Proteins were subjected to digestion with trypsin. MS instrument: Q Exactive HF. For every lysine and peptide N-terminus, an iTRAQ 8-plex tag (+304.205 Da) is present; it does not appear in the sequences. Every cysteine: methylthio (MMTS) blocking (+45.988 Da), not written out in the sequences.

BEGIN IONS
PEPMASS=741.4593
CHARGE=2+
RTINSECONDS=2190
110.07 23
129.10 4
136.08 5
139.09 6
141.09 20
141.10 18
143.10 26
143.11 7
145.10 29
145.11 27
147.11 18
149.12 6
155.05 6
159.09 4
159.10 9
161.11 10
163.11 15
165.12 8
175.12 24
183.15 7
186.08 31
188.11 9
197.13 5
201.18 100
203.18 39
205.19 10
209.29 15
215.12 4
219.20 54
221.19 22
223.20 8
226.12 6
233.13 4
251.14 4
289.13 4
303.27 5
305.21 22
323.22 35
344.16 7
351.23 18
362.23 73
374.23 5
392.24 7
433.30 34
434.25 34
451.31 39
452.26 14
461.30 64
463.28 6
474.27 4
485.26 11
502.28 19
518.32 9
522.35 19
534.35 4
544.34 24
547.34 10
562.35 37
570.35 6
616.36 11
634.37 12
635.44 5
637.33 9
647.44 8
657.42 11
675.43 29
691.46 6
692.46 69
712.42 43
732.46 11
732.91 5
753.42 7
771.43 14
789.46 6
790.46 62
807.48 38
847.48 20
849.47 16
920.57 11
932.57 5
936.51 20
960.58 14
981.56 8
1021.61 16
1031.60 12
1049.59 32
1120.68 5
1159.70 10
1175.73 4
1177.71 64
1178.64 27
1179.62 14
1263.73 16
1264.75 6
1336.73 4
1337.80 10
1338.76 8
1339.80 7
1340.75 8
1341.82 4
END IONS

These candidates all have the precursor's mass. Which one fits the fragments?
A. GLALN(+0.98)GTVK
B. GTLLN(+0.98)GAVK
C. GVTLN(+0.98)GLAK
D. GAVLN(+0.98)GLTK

Option C, GVTLN(+0.98)GLAK.

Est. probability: 99%
Fragment annotation: 362.23 b1; 692.46 y4; 461.30 b2; 790.46 b5; 451.31 y1; 807.48 y5; 562.35 b3; 433.30 a2; 675.43 b4; 544.34 b3-H2O; 305.21 intact tag; 847.48 b6; 522.35 y2; 1021.61 y7; 1031.60 b8; 732.46 precursor-H2O^2; 657.42 b4-H2O; 920.57 y6; 647.44 a4; 1120.68 y8; 635.44 y3; 534.35 a3